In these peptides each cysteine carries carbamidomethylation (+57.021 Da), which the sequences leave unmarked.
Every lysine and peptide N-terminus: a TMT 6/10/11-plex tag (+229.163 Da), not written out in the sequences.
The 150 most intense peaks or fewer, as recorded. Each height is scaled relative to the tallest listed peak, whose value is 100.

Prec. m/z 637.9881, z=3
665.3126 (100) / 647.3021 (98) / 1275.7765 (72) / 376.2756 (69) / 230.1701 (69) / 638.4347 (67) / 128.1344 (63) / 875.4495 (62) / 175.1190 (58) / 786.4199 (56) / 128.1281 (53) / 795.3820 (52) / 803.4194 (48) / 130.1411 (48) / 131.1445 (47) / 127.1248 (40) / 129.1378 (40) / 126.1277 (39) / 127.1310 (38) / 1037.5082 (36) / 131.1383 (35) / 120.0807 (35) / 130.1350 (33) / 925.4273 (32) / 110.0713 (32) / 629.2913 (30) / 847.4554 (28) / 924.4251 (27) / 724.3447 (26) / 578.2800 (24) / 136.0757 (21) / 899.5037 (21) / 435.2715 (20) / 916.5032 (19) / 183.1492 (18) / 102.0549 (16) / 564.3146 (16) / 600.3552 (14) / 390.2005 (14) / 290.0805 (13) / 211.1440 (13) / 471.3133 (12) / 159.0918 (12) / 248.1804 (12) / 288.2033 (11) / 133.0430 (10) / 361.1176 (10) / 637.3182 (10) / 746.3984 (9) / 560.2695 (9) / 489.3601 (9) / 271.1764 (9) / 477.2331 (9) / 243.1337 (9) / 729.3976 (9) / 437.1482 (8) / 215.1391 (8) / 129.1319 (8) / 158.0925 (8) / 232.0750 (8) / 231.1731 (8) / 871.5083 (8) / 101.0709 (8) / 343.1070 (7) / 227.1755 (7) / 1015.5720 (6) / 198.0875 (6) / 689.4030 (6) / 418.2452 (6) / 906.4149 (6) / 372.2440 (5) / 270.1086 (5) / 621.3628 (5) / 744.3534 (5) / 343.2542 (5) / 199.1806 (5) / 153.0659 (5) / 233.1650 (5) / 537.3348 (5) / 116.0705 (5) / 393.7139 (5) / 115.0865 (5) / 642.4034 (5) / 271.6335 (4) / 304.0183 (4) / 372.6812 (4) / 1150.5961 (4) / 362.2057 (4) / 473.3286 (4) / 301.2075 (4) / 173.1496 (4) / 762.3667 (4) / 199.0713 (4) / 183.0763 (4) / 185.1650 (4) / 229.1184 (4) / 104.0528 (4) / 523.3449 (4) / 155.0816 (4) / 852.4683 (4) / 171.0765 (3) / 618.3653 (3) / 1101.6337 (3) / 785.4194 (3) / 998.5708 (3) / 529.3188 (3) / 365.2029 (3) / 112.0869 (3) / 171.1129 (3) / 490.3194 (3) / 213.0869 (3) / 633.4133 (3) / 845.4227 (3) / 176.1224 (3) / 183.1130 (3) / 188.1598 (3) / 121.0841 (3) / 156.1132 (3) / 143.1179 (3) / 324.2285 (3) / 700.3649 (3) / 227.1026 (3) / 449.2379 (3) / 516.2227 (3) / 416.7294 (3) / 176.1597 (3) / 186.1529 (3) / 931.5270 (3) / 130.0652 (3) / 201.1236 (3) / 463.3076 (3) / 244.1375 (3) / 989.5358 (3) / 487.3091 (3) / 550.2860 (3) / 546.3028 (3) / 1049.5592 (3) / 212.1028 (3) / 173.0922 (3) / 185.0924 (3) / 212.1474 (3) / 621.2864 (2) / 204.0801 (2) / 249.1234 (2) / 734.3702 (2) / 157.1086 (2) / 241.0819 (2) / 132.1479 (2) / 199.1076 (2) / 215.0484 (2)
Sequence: CSTSPLLEACEFLR
Confidence: 0.99
Monoisotopic mass: 1910.9433 Da
Mass error: -0.4 ppm
Share of listed intensity explained: 63%
Bonds covered: 13 of 13
Interpreted peaks:
665.3126	b4
647.3021	b4-H2O
230.1701	intact tag
128.1344	reporter ion
875.4495	b6
175.1190	y1
128.1281	reporter ion
795.3820	y6
130.1411	reporter ion
131.1445	reporter ion
127.1248	reporter ion
129.1378	reporter ion
126.1277	reporter ion
127.1310	reporter ion
1037.5082	y8
131.1383	reporter ion
120.0807	immonium F
130.1350	reporter ion
847.4554	a6
924.4251	y7
724.3447	y5
578.2800	b3
435.2715	y3
183.1492	int(PL-CO)
102.0549	immonium E
564.3146	y4
390.2005	b1
290.0805	int(CE)
211.1440	int(PL)
288.2033	y2
133.0430	immonium C(cam)
361.1176	int(EAC)
637.3182	a4
560.2695	b3-H2O
271.1764	y2-NH3
477.2331	b2
243.1337	int(LE)
437.1482	int(CEF)
215.1391	int(LE-CO)
129.1319	reporter ion
158.0925	y1-NH3
232.0750	int(AC)
231.1731	intact tag iso1
343.1070	int(EAC-H2O)
227.1755	int(LL)
418.2452	y3-NH3
906.4149	y7-H2O
744.3534	b5-H2O
199.1806	int(LL-CO)
1150.5961	y9
362.2057	a1
762.3667	b5
112.0869	immonium R-NH3
176.1224	y1 iso1
121.0841	immonium F iso1
324.2285	int(PLL)
449.2379	a2
244.1375	int(LE) iso1
550.2860	a3
546.3028	y4-H2O
185.0924	int(SP)
212.1474	int(PL) iso1
204.0801	int(AC-CO)
734.3702	a5
157.1086	y1-H2O
132.1479	reporter ion iso1

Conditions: The sample comes from Homo sapiens. Sample conditions: material: esophageal biopsy; multiplexed: Barrett's esophagus, paired adjacent normal and non-Barrett's control biopsies. The protease here was trypsin. The mass spectrometer used for acquisition was Q Exactive HF-X. Processing: isotope clusters collapsed and converted to charge 1; other peaks left as measured.